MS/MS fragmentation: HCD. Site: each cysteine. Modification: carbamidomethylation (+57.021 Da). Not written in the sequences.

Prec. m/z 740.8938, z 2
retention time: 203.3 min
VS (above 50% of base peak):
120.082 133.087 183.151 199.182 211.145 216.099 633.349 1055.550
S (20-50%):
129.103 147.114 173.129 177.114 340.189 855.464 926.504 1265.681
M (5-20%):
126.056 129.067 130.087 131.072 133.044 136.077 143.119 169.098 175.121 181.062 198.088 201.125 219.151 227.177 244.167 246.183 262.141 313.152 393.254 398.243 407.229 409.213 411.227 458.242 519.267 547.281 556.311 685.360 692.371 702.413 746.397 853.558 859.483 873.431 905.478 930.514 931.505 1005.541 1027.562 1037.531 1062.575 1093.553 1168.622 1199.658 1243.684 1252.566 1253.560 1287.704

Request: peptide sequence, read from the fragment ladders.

A precursor at m/z 740.8938 with charge 2+ means a neutral mass of 1479.773 Da.

y ladder from the C-terminus, baseline water + proton = 19.018:
y1 147.114: +128.096 = K
y2 246.183: +99.069 = V
y3 393.254: +147.071 = F
y4 556.311: +163.057 = Y
y5 685.360: +129.049 = E
y7 855.464: +170.104 = a gap that fits A + V, or G + L/I (order open)
y8 926.504: +71.040 = A
y9 1055.550: +129.046 = E
y10 1168.622: +113.072 = L/I
y11 1265.681: +97.059 = P
Last y -> MH+ (whole peptide): 215.10 = a gap that fits N + T, or Q + S (order open)

From a start of one proton (1.007), the b ions read from the N-terminal end:
b2 216.099: +215.092 = a gap that fits N + T, or Q + S (order open)
b3 313.152: +97.053 = P

From these steps alone: {215.092}PLEA{170.104}EYFVK. Any L could be I.

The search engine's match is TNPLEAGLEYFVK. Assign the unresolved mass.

215.092: TN, 215.091 by calculation
170.104: GL, 170.106 by calculation
The peptide's calculated mass is 1479.761 Da.

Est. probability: 99%
Ions assigned:
- int PL-CO, 183.15
- y9, 1055.55
- b2, 216.10
- int PL, 211.15
- y11++, 633.35
- immonium F, 120.08
- y8, 926.50
- int PLE, 340.19
- y11, 1265.68
- y7, 855.46
- y1, 147.11
- y1-H2O, 129.10
- y10, 1168.62
- int AG, 129.07
- immonium Y, 136.08
- y4, 556.31
- b4-NH3, 409.21
- y9-H2O++, 519.27
- b3, 313.15
- y5, 685.36
- y3, 393.25
- y2, 246.18
- y1-NH3, 130.09
- int PLEA, 411.23
- y9-H2O, 1037.53
- b2-H2O, 198.09